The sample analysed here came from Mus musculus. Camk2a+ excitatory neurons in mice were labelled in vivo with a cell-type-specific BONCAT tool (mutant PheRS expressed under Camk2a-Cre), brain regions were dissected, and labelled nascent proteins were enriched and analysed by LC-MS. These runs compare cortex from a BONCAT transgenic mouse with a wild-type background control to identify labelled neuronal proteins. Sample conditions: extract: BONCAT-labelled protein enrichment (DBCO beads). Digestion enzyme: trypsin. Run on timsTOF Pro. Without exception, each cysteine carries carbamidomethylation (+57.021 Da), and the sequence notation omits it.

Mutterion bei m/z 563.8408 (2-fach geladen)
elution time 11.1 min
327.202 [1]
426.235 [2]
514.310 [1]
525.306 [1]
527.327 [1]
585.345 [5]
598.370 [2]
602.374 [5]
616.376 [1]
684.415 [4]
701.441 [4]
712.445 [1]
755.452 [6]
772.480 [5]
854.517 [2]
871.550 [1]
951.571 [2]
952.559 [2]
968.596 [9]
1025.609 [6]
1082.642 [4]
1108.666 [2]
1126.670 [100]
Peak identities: y5 (602.374) | y6 (701.441) | y7 (772.480) | y8 (871.550) | y9 (968.596) | b5 (426.235) | b6 (525.306) | b10 (952.559) | y4-NH3 (514.310) | y5-NH3 (585.345) | y6-NH3 (684.415) | y7-NH3 (755.452) | y8-NH3 (854.517) | y9-NH3 (951.571) | prec (1126.670)
Leading candidate: TGPVAVASLRR
Match confidence: 99%
Not ruled out: none in contention
PTMs: none | Bonds covered: 6 of 10 | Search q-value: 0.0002 | Precursor neutral mass: 1125.667 Da | Residues the ladder does not order: T1-G2, A7-R10